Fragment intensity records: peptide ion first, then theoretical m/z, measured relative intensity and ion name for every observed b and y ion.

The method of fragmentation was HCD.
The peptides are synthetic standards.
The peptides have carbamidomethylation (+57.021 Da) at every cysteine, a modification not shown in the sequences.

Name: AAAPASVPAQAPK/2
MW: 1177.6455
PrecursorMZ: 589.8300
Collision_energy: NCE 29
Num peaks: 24
143.081 17 b2+
147.113 1 y1+
214.119 11 b3+
244.166 6 y2+
306.179 1 y6++
311.171 4 b4+
315.203 3 y3+
355.713 1 y7++
382.208 4 b5+
434.748 1 y9++
443.261 1 y4+
469.241 1 b6+
483.274 100 y10++
514.298 1 y5+
518.793 14 y11++
568.309 1 b7+
611.351 29 y6+
710.420 3 y7+
797.452 11 y8+
868.489 6 y9+
935.495 1 b11+
965.541 11 y10+
1036.579 1 y11+
1107.616 1 y12+

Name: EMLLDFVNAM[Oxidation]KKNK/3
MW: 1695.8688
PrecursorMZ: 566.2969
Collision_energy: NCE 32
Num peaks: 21
147.113 5 y1+
261.090 22 b2+
261.156 12 y2+
368.213 1 y6++
374.174 5 b3+
389.251 5 y3+
425.234 7 y7++
474.768 13 y8++
487.258 1 b4+
517.346 3 y4+
548.303 39 y9++
605.816 100 y10++
662.358 73 y11++
664.381 4 y5+
718.900 37 y12++
735.418 6 y6+
784.420 3 y13++
849.461 16 y7+
948.530 5 y8+
1095.598 2 y9+
1210.625 3 y10+

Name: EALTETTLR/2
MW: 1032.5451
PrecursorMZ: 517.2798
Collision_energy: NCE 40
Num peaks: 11
175.119 44 y1+
201.087 43 b2+
288.203 11 y2+
314.171 2 b3+
389.251 17 y3+
417.240 1 y7++
490.298 78 y4+
619.341 66 y5+
720.389 100 y6+
833.473 27 y7+
904.510 4 y8+

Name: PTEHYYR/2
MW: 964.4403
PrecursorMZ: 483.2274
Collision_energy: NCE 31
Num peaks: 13
175.119 21 y1+
199.108 27 b2+
319.656 42 y4++
328.150 6 b3+
338.182 13 y2+
384.177 6 y5++
434.701 66 y6++
465.209 7 b4+
501.246 53 y3+
628.273 7 b5+
638.305 71 y4+
767.347 85 y5+
868.395 100 y6+

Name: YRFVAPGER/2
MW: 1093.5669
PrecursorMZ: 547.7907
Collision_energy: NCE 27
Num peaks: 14
175.119 100 y1+
320.172 38 b2+
367.703 2 b6++
458.236 43 y4+
460.735 4 b8++
466.259 12 y8++
467.240 7 b3+
529.273 43 y5+
566.309 17 b4+
628.341 33 y6+
637.346 68 b5+
775.410 100 y7+
791.420 12 b7+
920.462 70 b8+